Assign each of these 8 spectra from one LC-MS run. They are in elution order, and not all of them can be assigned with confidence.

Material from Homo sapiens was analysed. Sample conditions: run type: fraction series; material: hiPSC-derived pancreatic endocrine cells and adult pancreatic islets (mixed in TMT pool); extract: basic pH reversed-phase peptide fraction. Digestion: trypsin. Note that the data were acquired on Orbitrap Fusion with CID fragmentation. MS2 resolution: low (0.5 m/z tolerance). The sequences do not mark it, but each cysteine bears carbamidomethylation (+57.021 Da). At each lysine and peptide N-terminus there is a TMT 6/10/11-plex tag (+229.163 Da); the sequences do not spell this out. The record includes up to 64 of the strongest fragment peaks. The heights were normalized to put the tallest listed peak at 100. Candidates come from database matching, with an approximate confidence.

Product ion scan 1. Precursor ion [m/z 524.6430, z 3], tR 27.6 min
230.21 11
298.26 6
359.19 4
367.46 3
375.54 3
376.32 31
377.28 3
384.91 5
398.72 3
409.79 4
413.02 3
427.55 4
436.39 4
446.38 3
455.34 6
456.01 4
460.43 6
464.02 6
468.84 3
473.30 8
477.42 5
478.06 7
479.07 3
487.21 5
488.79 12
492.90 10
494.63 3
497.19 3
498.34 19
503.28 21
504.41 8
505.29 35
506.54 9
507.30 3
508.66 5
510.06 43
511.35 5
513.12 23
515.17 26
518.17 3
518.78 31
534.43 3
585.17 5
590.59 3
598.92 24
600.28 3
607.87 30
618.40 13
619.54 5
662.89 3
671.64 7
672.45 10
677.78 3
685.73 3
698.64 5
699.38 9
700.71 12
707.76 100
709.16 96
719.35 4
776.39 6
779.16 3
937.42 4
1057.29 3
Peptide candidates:
1) ERPPSGTLEK [firm, 99%]
Elemental formula: C63[13C]8H120N16[15N]2O21
Calculated monoisotopic mass: 1570.9085 Da
Intensity explained: 40%
Residues the ladder does not order: E1-R2
Ion assignments:
  376.32 y1
  377.28 y1 13C
  398.72 b5^2+
  498.34 b2-17
  505.29 y2
  515.17 b2
  518.78 parent-18^3+
  534.43 b8^2+
  598.92 b9^2+
  618.40 y3
  619.54 y3 13C
  709.16 b4
  719.35 y4
  776.39 y5

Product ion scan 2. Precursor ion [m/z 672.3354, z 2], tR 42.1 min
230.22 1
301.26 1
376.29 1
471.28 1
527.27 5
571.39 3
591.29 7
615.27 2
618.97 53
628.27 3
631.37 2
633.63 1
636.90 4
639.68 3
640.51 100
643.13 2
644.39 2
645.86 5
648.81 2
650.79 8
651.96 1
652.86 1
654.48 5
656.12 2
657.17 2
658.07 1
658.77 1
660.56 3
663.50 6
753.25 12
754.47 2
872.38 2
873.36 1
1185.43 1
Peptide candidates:
1) VM[Oxidation]DWYQTR [tentative, 60%]
Ion assignments:
  591.29 b3
  663.50 parent-18^2+
  753.25 y5

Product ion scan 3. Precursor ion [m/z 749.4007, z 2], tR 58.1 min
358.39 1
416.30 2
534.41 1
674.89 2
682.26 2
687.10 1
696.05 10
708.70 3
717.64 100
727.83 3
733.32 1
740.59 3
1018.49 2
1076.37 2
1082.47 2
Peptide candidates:
1) QM[Oxidation]FLSTELQR [good, 90%]
Elemental formula: C62[13C]4H109N16[15N]O20S
Calculated monoisotopic mass: 1496.7860 Da
Intensity explained: 5%
Residues the ladder does not order: Q1-E7, L8-R10
Ion assignments:
  416.30 y3
  740.59 parent-18^2+
  1082.47 b7

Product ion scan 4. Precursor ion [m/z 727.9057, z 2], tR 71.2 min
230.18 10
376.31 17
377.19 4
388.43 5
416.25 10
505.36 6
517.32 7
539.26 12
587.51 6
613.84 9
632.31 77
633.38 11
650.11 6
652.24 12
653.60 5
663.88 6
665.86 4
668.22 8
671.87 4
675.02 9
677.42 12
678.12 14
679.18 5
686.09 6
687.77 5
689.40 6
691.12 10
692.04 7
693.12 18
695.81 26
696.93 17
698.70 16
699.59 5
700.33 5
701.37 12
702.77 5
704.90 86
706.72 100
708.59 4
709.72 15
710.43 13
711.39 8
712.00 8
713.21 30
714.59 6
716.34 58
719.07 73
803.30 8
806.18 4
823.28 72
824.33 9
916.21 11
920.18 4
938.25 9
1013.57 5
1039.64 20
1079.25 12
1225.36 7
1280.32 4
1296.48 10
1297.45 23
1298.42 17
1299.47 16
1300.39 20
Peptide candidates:
1) WTDGNLYK [firm, 99%]
Elemental formula: C62[13C]8H105N13[15N]2O18
Calculated monoisotopic mass: 1453.7971 Da
Intensity explained: 35%
Residues the ladder does not order: none
Ion assignments:
  376.31 y1
  377.19 y1 13C
  416.25 b1
  517.32 b2
  539.26 y2
  632.31 b3
  633.38 b3 13C
  652.24 y3
  689.40 b4
  719.07 parent-18^2+
  803.30 b5
  823.28 y5
  824.33 y5 13C
  916.21 b6
  938.25 y6
  1039.64 y7
  1079.25 b7

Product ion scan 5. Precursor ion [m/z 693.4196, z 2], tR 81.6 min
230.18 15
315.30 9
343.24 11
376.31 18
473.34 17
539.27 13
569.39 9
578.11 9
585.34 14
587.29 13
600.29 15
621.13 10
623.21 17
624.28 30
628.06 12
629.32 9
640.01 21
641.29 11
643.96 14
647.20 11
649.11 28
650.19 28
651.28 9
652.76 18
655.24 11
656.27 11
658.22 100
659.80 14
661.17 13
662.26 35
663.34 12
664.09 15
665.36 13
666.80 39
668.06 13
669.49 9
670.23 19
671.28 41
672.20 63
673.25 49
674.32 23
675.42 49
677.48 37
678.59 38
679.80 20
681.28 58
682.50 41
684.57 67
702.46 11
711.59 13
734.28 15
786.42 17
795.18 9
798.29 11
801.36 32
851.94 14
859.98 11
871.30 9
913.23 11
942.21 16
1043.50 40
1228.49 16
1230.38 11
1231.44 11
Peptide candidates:
1) LTGVSNPITVR [good, 90%]
Elemental formula: C58[13C]4H109N16[15N]O18
Calculated monoisotopic mass: 1384.8241 Da
Intensity explained: 17%
Residues the ladder does not order: T2-V4, S5-N6, P7-R11
Ion assignments:
  315.30 a1
  343.24 b1
  473.34 a3
  585.34 y5
  600.29 b4
  669.49 b5-18
  684.57 parent-18^2+
  786.42 y7
  801.36 b6
  1043.50 y10

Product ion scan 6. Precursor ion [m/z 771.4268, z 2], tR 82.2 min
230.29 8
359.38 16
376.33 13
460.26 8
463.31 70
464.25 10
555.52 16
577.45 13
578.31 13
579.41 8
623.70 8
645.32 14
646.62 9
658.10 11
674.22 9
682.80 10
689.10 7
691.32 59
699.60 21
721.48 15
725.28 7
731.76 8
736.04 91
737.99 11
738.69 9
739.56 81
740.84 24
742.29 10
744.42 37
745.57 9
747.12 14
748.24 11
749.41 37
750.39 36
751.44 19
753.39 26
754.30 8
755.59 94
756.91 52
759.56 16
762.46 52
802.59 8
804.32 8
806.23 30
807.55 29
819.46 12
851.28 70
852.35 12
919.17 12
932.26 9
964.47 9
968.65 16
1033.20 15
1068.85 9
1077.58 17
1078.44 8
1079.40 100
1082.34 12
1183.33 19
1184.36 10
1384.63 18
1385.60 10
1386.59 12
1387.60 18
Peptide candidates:
1) ETYLDLDSK [firm, 99%]
Elemental formula: C63[13C]8H114N12[15N]2O23
Calculated monoisotopic mass: 1540.8390 Da
Intensity explained: 41%
Residues the ladder does not order: none
Ion assignments:
  376.33 y1
  463.31 y2
  464.25 y2 13C
  578.31 y3
  674.22 y4-17
  691.32 y4
  736.04 b4
  762.46 parent-18^2+
  806.23 y5
  851.28 b5
  852.35 b5 13C
  919.17 y6
  964.47 b6
  1079.40 b7
  1082.34 y7
  1183.33 y8
  1184.36 y8 13C

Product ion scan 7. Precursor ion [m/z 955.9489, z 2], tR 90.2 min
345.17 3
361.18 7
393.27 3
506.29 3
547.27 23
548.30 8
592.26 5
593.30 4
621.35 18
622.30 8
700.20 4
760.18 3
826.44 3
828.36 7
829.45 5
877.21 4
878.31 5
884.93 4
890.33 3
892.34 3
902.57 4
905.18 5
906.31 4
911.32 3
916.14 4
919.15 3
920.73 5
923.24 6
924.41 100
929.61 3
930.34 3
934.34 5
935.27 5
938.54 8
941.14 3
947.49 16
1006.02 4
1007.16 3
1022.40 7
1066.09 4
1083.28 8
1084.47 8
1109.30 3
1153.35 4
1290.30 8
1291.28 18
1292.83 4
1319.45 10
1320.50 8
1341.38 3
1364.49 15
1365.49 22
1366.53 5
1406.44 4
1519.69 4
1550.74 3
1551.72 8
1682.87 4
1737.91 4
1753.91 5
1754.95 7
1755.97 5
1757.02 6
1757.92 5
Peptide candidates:
1) YLDNGLCSPDGEWR [good, 90%]
Elemental formula: C80[13C]4H124N21[15N]O27S
Calculated monoisotopic mass: 1909.8832 Da
Intensity explained: 20%
Residues the ladder does not order: N4-D10, G11-E12, W13-R14
Ion assignments:
  361.18 y2
  393.27 b1
  506.29 b2
  547.27 y4
  548.30 y4 13C
  621.35 b3
  622.30 b3 13C
  828.36 y7-18
  1364.49 b10
  1550.74 b12

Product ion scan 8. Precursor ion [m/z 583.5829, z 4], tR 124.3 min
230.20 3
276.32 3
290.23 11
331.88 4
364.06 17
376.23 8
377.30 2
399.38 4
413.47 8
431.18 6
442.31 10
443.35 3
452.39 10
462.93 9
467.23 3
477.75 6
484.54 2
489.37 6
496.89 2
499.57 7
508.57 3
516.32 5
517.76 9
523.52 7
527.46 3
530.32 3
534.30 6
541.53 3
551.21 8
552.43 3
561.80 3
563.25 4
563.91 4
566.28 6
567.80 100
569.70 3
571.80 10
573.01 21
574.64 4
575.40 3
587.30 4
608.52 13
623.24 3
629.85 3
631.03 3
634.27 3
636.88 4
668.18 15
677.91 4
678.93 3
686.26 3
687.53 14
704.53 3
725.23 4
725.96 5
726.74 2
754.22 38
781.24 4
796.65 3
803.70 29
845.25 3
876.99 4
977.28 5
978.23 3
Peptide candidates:
1) VLHM[Oxidation]VGDKPVFSFQPR [firm, 99%]
Elemental formula: C102[13C]8H173N25[15N]2O26S
Calculated monoisotopic mass: 2330.2975 Da
Intensity explained: 37%
Residues the ladder does not order: V1-L2, G6-D7, P9-V10, S12-Q14, P15-R16
Ion assignments:
  290.23 b3^2+
  364.06 b4^2+
  413.47 b5^2+
  442.31 b2
  443.35 b2 13C
  452.39 b8^3+
  489.37 y8^2+
  517.76 b10^3+
  551.21 a3
  634.27 y5
  668.18 y9^2+
  677.91 b8^2+
  687.53 b14^3+
  754.22 y11^2+
  803.70 y12^2+
  876.99 y13^2+